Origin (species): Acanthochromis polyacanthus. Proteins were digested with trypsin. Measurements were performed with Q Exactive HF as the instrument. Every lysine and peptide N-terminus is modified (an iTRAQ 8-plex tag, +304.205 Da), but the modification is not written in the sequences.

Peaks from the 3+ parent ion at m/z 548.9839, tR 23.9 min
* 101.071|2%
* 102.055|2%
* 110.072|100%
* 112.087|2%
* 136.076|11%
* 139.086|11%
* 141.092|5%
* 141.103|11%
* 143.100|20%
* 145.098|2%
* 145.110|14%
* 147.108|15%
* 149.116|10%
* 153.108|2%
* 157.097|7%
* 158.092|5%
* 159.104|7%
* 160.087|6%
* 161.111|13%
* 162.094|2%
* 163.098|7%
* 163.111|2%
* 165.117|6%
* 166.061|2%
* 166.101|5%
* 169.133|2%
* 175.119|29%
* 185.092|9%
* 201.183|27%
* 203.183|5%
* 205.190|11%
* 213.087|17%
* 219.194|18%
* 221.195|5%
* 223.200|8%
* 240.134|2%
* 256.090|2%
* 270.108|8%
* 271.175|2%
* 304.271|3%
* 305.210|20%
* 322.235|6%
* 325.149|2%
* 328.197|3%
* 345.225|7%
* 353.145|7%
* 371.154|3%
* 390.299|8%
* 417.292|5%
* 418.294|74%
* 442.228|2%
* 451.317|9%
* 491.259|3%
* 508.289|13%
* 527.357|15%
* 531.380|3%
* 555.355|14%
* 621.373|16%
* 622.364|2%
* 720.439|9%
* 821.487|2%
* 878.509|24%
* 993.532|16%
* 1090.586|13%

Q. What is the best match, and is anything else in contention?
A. LHPDGTVLYGLR
Certainty: secure, 99%

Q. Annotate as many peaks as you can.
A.
175.119  y1
345.225  y3
508.289  y4
621.373  y5
720.439  y6
821.487  y7
878.509  y8
993.532  y9
1090.586  y10
418.294  b1
555.355  b2
158.092  y1-NH3
271.175  y2-NH3
328.197  y3-NH3
491.259  y4-NH3
390.299  a1
527.357  a2
185.092  internal PD-CO
213.087  internal PD
270.108  internal PDG
371.154  internal PDGT
110.072  H immonium
112.087  R-NH3 immonium
136.076  Y immonium
305.210  cleaved tag

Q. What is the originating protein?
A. Gamma-aminobutyric acid receptor subunit beta-2 (A0A3Q1GAH5), residues 223 to 234 (not unique: other genes encoding it, 8).